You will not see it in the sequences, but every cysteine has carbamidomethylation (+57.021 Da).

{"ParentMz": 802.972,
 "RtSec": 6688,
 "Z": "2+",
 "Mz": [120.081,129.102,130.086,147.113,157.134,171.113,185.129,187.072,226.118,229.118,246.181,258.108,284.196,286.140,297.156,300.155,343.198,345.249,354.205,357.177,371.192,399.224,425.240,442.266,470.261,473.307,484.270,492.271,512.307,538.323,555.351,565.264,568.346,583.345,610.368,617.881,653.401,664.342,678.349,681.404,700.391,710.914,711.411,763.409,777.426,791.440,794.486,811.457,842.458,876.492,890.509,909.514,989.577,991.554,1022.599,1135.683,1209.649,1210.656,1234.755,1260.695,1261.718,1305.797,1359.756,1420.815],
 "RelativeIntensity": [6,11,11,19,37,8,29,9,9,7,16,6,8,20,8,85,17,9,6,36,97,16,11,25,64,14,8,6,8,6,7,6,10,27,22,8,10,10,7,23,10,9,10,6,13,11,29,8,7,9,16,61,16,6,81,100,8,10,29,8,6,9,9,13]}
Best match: ALDAVLLDLAHQVVK (0.99)
Modified residues: none
Calculated mass: 1603.9297 Da
Matched intensity: 80%
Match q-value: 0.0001
From protein: Arginine biosynthesis bifunctional protein ArgJ (argJ, A0ABX6EEW3)
Order not shown by the fragments: A1-L2
Fragment assignments: y1 +K 147.11, y2 +V 246.18, y3 +V 345.25, y4 +Q 473.31, y5 +H 610.37, y6 +A 681.40, y7 +L 794.49, y8 +D 909.51, y9 +L 1022.60, y10 +L 1135.68, y10++ 568.35, y11 +V 1234.76, y11++ 617.88, y12 +A 1305.80, y12++ 653.40, y13 +D 1420.82, y13++ 710.91, b2 +AL 185.13, b3 +D 300.16, b4 +A 371.19, b5 +V 470.26, b6 +L 583.35, b8 +LD 811.46, b12 1260.70, b13 +V 1359.76, y1-H2O 129.10, y1-NH3 130.09, a2 157.13, a4 343.20, a5 442.27, a6 555.35, int AV 171.11, int DA 187.07, int LD 229.12, int AVL 284.20, int DAV 286.14, int LDAV 399.22, y13++ isotope 711.41

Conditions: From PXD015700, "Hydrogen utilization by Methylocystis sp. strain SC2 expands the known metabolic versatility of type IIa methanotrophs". Source organism: Methylocystis hydrogenophila. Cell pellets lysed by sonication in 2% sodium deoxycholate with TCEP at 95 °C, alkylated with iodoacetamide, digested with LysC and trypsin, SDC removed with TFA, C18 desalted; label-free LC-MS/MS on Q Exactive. Conditions of this sample: strain: SC2; material: cells. The digestion used trypsin. The instrument was Q Exactive.